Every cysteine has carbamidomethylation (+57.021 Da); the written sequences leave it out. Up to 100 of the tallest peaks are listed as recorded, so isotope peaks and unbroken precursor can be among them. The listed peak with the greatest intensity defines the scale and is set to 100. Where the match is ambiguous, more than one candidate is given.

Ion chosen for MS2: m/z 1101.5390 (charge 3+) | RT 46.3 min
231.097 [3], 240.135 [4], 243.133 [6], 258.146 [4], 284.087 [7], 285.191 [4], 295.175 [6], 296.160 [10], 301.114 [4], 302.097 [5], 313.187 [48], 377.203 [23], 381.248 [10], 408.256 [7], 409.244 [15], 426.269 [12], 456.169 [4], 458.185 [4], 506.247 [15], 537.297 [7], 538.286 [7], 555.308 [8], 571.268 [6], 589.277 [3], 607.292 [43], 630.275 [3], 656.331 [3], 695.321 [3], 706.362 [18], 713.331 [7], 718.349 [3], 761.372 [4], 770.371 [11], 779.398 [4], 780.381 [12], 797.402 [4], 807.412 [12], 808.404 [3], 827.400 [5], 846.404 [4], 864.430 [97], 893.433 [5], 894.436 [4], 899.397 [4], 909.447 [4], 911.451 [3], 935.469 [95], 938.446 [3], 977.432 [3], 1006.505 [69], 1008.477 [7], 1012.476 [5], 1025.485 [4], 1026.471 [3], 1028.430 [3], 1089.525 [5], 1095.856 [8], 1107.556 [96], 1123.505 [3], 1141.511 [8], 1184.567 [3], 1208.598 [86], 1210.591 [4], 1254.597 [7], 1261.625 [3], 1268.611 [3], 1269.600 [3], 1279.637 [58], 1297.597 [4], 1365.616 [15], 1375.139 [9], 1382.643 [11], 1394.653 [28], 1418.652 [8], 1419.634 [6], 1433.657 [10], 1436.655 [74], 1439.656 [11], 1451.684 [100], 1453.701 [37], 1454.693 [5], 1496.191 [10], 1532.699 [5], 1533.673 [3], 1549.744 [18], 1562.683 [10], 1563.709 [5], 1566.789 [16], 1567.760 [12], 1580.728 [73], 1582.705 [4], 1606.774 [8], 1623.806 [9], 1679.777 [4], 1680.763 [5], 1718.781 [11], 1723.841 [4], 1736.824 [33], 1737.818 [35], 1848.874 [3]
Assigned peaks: y15+ at 1451.684; y8+ at 864.430; y11+ at 1107.556; y9+ at 935.469; y12+ at 1208.598; b13-NH3+ at 1436.655; y16+ at 1580.728; y10+ at 1006.505; y13+ at 1279.637; b3+ at 313.187; y5+ at 607.292; b13+ at 1453.701; y18+ M+1 at 1737.818; y18+ at 1736.824; y14+ at 1394.653; y3+ at 377.203; b14-NH3+ at 1549.744; y6+ at 706.362; b14+ at 1566.789; b4-NH3+ at 409.244; b12-NH3+ at 1365.616; y4+ at 506.247; y7+ at 807.412; b4+ at 426.269; b7-NH3+ at 780.381; y18-H2O+ at 1718.781; b12+ at 1382.643; b3-NH3+ at 296.160; y15-H2O+ at 1433.657; b15+ at 1623.806; b5+ at 555.308; precursor-NH3+++ at 1095.856; b15-NH3+ at 1606.774; b5-NH3+ at 538.286; b9-NH3+ at 1008.477; b4-H2O+ at 408.256; b5-H2O+ at 537.297; internal EGD-H2O at 284.087; internal LE at 243.133; b3-H2O+ at 295.175; internal EGD at 302.097; b19++ at 1012.476; y16-NH3+ at 1563.709; y11-H2O+ at 1089.525; b13+ M+1 at 1454.693; b8-H2O+ at 893.433; b9+ at 1025.485; y17+ at 1679.777; b7-H2O+ at 779.398; y8-H2O+ at 846.404; a3+ at 285.191; y2-H2O+ at 258.146; internal DNA at 301.114; b8-H2O+ M+1 at 894.436; b7+ at 797.402; b11+ at 1268.611; b13-H2O++ at 718.349; y13-H2O+ at 1261.625; b8+ at 911.451; y5-H2O+ at 589.277; b23++ at 1184.567; internal TE at 231.097
Possible sequences:
1. QALLENQNNKDNAIGVEGDATTAAGTVTETEK: almost certain, 99%
Mods: none | Elemental formula: C135H224N40O56 | Mass error: +1.3 ppm | Matched intensity: 87% | Bonds covered: 25 of 31 | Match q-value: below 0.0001 | Precursor neutral mass: 3301.595 Da

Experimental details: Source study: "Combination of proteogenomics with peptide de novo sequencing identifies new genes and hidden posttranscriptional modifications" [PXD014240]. The sample is from Sordaria macrospora. Sample details: strain: R19027 (wild type); genotype: wild type; genome: PRJNA391581; material: mycelium; time: 7 days; medium: BMM liquid medium; method: trypsin digestion, pH 8. The protease used was trypsin.